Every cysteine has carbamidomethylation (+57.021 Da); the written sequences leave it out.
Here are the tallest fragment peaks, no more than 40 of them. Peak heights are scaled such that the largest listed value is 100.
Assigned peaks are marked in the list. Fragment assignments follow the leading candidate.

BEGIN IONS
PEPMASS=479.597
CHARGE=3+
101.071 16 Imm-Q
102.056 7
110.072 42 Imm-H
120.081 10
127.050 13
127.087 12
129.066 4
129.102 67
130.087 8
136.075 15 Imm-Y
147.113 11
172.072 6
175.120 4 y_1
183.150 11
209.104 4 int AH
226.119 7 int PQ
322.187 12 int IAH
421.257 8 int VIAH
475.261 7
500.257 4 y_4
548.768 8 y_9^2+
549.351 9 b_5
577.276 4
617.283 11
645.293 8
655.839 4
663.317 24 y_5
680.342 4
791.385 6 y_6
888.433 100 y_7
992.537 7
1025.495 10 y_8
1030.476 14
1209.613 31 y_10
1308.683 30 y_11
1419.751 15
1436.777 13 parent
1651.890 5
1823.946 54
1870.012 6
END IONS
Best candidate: KVIAHPQYNNPR [0.99]
PTMs: none
Explained intensity: 54%
Backbone bonds with an ion: 9 of 11
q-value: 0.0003
Observed mass: 1435.769 Da
Order not fixed by the main ion series: N9-P11

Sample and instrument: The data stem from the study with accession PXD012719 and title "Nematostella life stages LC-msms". Organism of origin: Nematostella vectensis. Enzyme used for proteolysis: trypsin. Data acquired on Q Exactive. Fragments with a clear isotope pattern were recalculated as singly charged ions.